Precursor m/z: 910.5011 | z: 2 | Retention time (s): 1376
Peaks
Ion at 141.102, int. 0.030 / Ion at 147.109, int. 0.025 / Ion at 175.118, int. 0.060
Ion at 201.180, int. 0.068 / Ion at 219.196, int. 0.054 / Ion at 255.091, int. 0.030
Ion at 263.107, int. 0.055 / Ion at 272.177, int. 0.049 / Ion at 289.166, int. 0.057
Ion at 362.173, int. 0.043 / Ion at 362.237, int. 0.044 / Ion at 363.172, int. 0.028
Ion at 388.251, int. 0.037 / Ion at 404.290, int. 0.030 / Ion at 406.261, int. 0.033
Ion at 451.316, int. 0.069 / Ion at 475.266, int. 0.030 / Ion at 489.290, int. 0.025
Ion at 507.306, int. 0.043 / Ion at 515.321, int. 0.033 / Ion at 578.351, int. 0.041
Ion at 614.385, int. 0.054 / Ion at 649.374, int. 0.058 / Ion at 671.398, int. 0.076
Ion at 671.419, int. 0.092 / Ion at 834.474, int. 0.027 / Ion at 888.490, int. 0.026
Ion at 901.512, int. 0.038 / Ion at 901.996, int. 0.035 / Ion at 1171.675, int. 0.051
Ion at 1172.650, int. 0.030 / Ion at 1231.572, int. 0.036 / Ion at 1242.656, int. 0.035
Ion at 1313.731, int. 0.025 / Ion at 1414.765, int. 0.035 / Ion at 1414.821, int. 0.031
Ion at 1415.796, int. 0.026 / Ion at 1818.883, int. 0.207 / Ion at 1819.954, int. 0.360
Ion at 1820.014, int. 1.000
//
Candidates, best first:
* (itraq8)-TTAAGQSLDGVLIGGR	almost certain
Modified residues: an iTRAQ 8-plex tag on the N-terminus; Theoretical neutral mass: 1819.0106 Da; Intensity explained: 52%; Backbone bonds with an ion: 9 of 15; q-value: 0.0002; Observed mass: 1818.988 Da; Order taken from the database: G5-Q6, S7-D9, G10-V11
Labelled peaks: 175.118 is y1, 289.166 is y3, 406.261 is b1, 489.290 is b2-H2O, 507.306 is b2, 515.321 is y5, 578.351 is b3, 649.374 is b4, 671.419 is y7, 834.474 is b6, 901.512 is precursor-H2O(2+), 901.996 is precursor-NH3(2+), 1242.656 is y13, 1313.731 is y14, 1414.765 is y15, 1820.014 is precursor

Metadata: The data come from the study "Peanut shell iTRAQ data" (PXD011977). This one is from Arachis hypogaea. Proteins were proteolysed with trypsin. The experiment used TripleTOF 5600 as its mass spectrometer.